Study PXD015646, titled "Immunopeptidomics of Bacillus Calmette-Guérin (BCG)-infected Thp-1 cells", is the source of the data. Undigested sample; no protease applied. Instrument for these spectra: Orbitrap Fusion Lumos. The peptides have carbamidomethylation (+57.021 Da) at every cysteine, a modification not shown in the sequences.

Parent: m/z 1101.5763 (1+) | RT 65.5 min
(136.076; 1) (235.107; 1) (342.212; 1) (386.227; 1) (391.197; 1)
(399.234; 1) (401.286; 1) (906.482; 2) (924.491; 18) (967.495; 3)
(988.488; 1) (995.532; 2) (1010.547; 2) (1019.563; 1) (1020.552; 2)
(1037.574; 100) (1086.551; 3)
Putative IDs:
  YAVGYM(+15.99)LRL 0.90
Mods: oxidation on M6 | Elemental formula: C51H80N12O13S | Error: +0.2 ppm | Bond coverage: 3 of 8 | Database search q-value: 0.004 | Protein match: Chitinase-3-like protein 1 (CHI3L1, P36222) | Residues: 239-247 | Order not fixed by the main ion series: Y1-A2, V3-G4, Y5-M6, L7-L9
Assignments:
Y immonium: 136.076
b(2): 235.107
b(4): 391.197
y(3): 401.286
b(8)-CH4SO: 906.482
parent-CH4SO: 1037.574